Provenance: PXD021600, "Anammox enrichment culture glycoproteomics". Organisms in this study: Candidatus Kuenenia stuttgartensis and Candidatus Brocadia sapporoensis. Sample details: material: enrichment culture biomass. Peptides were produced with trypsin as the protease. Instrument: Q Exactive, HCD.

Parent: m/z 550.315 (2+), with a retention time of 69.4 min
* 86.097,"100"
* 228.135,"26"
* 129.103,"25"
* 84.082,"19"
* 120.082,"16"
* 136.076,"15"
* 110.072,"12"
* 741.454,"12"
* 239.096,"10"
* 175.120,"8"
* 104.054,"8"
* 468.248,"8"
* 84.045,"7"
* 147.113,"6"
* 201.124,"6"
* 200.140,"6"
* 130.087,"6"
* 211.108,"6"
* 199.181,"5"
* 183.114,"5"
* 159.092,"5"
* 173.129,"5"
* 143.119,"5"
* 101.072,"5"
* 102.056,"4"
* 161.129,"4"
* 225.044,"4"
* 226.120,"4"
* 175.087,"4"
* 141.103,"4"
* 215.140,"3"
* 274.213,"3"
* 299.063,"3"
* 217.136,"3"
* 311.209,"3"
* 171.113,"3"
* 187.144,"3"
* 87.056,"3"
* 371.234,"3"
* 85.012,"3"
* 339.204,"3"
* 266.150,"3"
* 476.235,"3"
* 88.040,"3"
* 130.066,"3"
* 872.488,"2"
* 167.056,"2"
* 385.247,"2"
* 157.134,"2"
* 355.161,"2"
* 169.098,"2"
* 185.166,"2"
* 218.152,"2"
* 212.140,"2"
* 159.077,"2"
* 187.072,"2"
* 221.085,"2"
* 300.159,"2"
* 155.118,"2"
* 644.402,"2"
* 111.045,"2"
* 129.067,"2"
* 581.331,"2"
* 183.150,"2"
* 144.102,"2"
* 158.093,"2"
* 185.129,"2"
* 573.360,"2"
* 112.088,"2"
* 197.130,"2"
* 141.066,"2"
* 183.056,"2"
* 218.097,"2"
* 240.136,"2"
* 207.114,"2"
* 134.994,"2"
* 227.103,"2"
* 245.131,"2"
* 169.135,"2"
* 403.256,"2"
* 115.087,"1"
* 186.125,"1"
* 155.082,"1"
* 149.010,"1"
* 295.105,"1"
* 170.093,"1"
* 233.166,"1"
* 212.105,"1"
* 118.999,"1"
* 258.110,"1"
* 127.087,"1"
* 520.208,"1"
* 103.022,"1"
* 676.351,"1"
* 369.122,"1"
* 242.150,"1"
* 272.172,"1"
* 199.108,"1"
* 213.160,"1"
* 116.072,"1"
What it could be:
1. INMPAGIE[Methyl]IK [0.60]
2. INMPAGIEIK[Methyl] [0.15]
Measured neutral mass: 1098.615 Da
Peak annotations for the leading candidate:
mz,ion
84.082,K-NH3 immonium
86.097,L/I immonium
87.056,N immonium
104.054,M immonium
129.103,y1-H2O+
130.087,y1-NH3+
147.113,y1+
200.140,a2+
211.108,b2-NH3+
226.120,internal-PAG
228.135,b2+
242.150,internal-AGI
339.204,internal-PAGI
371.234,y7++
385.247,y3-H2O+
403.256,y3+
573.360,y5+
644.402,y6+
741.454,y7+
872.488,y8+